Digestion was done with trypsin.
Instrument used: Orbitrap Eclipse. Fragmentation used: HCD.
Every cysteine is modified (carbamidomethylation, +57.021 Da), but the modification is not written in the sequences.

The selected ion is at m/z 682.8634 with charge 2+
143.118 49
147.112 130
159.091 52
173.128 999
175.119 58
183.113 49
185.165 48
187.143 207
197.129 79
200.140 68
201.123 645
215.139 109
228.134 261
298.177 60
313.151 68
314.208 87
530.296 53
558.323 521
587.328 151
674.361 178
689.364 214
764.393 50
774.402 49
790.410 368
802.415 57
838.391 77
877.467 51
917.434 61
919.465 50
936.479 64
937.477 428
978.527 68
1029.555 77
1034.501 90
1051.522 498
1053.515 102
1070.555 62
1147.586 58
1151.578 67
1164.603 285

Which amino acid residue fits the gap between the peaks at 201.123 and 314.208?
Peak-to-peak difference 113.085; matches leucine or isoleucine (L/I), residue mass 113.084.

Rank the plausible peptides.
TVINFTMPNTVK
ID confidence: 0.99

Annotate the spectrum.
[(147.112, "y1"), (173.128, "a2"), (183.113, "b2-18"), (200.140, "int IN-28"), (201.123, "b2"), (228.134, "int IN"), (313.151, "int PNT"), (314.208, "b3"), (558.323, "y5"), (689.364, "y6"), (790.410, "y7"), (919.465, "y8-18"), (937.477, "y8"), (1034.501, "y9-17"), (1051.522, "y9"), (1147.586, "y10-17"), (1164.603, "y10")]
Likely interfering peptide: EEIHKDLLVTGAYEITDQSGGAGGLR/4 at m/z 683.10, with y1 175.119, y7 587.328, y8 674.361, y9 802.415, b8 978.527